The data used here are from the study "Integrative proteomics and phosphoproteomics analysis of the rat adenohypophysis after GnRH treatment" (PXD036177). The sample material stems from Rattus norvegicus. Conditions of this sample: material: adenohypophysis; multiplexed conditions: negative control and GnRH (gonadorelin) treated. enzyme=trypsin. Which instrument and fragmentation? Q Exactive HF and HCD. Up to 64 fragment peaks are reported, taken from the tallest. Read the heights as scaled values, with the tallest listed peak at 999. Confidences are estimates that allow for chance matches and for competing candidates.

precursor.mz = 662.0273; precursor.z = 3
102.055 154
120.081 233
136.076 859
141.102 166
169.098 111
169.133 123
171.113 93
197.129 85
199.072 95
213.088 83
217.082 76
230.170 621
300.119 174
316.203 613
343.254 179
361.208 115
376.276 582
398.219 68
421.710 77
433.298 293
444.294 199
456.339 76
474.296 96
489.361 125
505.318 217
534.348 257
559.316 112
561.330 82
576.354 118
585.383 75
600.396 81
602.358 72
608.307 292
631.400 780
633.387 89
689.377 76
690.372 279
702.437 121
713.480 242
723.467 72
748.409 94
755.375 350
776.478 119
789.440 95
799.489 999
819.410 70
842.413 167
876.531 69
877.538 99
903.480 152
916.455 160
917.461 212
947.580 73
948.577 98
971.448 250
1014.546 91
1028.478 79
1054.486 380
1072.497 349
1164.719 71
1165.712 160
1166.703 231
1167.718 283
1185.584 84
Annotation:
376.276: y1
433.298: y2
534.348: y3
631.400: y4
316.203: y4^2+
702.437: y5
799.489: y6
608.307: b3
755.375: b4
842.413: b5
971.448: b6
1072.497: b7
1185.584: b8
1054.486: b7-H2O
141.102: PA-CO internal
169.098: PA internal
199.072: SE-H2O internal
217.082: SE internal
102.055: imm(E)
120.081: imm(F)
230.170: whole tag
Best match: [+229.1629]-AFC[+57.0215]FSETIPAPTGK[+229.1629] 0.99
Modifications: a TMT 6/10/11-plex tag on the N-terminus, carbamidomethylation on C3 and a TMT 6/10/11-plex tag on K14; Chemical formula: C85[13C]8H144N18[15N]2O25S; Calculated mass: 1983.0541 Da; Protein match: Somatotropin (Gh1, P01244); Protein positions: 76-89; Measured neutral mass: 1983.060 Da; Specificity: one end was not made by the enzyme; Order not fixed by the main ion series: A1-C3